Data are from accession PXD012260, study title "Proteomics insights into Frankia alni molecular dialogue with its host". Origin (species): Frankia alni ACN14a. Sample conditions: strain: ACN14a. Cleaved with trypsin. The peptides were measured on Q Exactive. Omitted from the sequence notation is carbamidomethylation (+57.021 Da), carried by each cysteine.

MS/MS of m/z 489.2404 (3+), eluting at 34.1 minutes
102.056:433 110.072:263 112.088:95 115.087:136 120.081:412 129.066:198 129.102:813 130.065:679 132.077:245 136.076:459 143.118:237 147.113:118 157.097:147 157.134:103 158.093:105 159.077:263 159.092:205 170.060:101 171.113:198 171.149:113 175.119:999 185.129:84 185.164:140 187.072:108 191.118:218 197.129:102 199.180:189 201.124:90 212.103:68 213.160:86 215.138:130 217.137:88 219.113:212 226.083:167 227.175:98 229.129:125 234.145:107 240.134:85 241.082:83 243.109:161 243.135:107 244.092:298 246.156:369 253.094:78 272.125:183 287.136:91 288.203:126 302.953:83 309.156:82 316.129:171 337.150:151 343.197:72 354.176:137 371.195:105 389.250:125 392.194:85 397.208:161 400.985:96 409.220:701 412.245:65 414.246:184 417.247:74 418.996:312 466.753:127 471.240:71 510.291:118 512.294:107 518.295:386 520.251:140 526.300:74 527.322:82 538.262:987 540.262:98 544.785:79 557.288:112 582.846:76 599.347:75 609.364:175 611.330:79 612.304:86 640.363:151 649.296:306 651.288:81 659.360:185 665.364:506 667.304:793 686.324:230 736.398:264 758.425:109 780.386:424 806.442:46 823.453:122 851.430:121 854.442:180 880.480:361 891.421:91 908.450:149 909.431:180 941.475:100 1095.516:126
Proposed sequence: NQKWELEEYAR
Posterior probability: 99%
Modified residues: none | Explained intensity: 38% | Bond coverage: 9 of 10 | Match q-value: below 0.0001 | From protein: Alpha-1,4-glucan:maltose-1-phosphate maltosyltransferase (glgE, Q0RDE5) | Organism: Frankia alni | Observed mass: 1464.699 Da | Order not fixed by the main ion series: N1-Q2
Ions assigned: 175.119 (y1); 538.262 (y4); 667.304 (y5); 409.220 (y3); 136.076 (immonium Y); 102.056 (immonium E); 780.386 (y6); 246.156 (y2); 649.296 (y5-18); 686.324 (b5); 159.092 (immonium W); 909.431 (y7); 226.083 (b2-17); 243.109 (b2); 520.251 (y4-18); 354.176 (b3-17); 1095.516 (y8); 229.129 (y2-17); 557.288 (b4); 158.093 (y1-17); 540.262 (b4-17); 112.088 (immonium R-17); 891.421 (y7-18); 612.304 (y9^2); 392.194 (y3-17)
Likely co-fragmented peptide: AFVFISHR, charge 2, m/z 488.77; its peaks: 219.113 (b2); 512.294 (y4); 659.360 (y5); 665.364 (b6); 758.425 (y6)